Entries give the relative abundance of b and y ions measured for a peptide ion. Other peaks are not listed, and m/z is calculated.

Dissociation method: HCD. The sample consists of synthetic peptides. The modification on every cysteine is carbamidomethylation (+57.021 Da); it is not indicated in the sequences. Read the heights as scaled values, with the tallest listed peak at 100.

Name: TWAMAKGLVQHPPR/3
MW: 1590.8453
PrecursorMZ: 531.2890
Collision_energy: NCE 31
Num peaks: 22
175.119 5 y1
253.645 3 y4++
272.172 3 y2
288.134 28 b2
359.171 9 b3
369.224 39 y3
452.262 6 y8++
506.283 13 y4
516.309 14 y9++
551.828 18 y10++
612.321 3 b11++
617.348 27 y11++
634.342 9 y5
652.866 100 y12++
733.410 7 y6
745.906 4 y13++
846.494 3 y7
859.449 2 b8
903.516 14 y8
1031.611 2 y9
1086.576 2 b10
1102.648 2 y10

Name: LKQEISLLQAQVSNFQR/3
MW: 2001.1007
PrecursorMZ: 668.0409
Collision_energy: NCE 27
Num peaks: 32
175.119 7 y1
242.186 6 b2
303.178 5 y2
326.164 2 y5++
370.245 3 b3
375.698 3 y6++
406.747 5 b7++
439.728 3 y7++
450.246 8 y3
463.289 6 b8++
475.246 3 y8++
499.287 9 b4
527.319 8 b9++
539.275 5 y9++
562.837 9 b10++
564.289 17 y4
595.817 4 y10++
612.372 19 b5
626.867 6 b11++
651.321 100 y5
676.401 4 b12++
699.404 10 b6
750.389 68 y6
812.488 34 b7
878.448 43 y7
925.572 26 b8
949.485 48 y8
1053.630 10 b9
1077.544 13 y9
1124.667 9 b10
1190.628 2 y10
1252.726 5 b11

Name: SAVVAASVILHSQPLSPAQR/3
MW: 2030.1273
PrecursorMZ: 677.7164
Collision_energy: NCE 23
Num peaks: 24
159.076 10 b2
175.119 1 y1
258.145 37 b3
357.213 17 b4
384.722 12 y7++
428.250 14 b5
471.267 2 y4
499.287 7 b6
558.299 6 y5
560.797 10 y10++
617.339 7 y11++
632.356 2 b13++
673.881 11 y12++
723.415 9 y13++
766.931 36 y14++
768.436 28 y7
802.449 64 y15++
829.467 6 b17++
837.968 100 y16++
887.502 62 y17++
937.036 7 y18++
983.527 2 y9
1120.586 2 y10
1263.706 4 b13

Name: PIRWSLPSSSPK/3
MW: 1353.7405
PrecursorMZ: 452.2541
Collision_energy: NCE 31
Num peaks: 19
147.113 4 y1
211.144 2 b2
244.166 28 y2
277.166 4 b4++
301.661 56 y6++
320.682 24 b5++
331.198 7 y3
367.245 6 b3
377.224 5 b6++
418.230 9 y4
425.750 2 b7++
505.262 33 y5
553.325 3 b4
572.809 7 y10++
602.314 100 y6
629.351 14 y11++
640.357 54 b5
715.398 2 y7
753.441 34 b6

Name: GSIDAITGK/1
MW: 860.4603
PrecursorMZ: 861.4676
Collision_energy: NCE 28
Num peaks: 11
204.134 10 y2
305.182 100 y3
373.172 15 b4
418.266 37 y4
444.209 59 b5
489.303 35 y5
557.293 22 b6
604.330 19 y6
658.341 25 b7
715.362 10 b8
717.414 7 y7

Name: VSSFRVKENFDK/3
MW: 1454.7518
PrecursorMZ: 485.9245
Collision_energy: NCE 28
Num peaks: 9
147.113 4 y1
187.108 5 b2
262.140 2 y2
409.208 1 y3
523.251 2 y4
591.817 3 y9++
635.333 39 y10++
655.330 2 b11++
678.849 100 y11++

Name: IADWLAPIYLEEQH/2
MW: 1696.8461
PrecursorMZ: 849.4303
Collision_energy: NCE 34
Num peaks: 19
156.077 55 y1
185.128 41 b2
284.135 17 y2
300.155 100 b3
413.178 35 y3
486.235 74 b4
514.756 5 y8++
542.221 38 y4
550.275 1 y9++
599.319 15 b5
655.305 29 y5
670.356 7 b6
818.368 31 y6
931.452 5 y7
1028.505 70 y8
1099.542 39 y9
1212.626 10 y10
1398.705 2 y11
1513.732 2 y12

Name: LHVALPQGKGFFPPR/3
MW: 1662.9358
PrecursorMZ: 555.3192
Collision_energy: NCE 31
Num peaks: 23
175.119 14 y1
251.150 81 b2
350.219 24 b3
369.224 17 y3
421.256 13 b4
424.742 3 y7++
453.253 3 y8++
501.298 1 b10++
516.293 9 y4
534.340 17 b5
565.809 100 y10++
622.351 16 y11++
631.393 2 b6
657.870 29 y12++
663.361 10 y5
707.404 56 y13++
720.383 35 y6
775.933 2 y14++
816.473 2 b8
848.478 4 y7
905.499 12 y8
1033.558 3 y9
1130.611 15 y10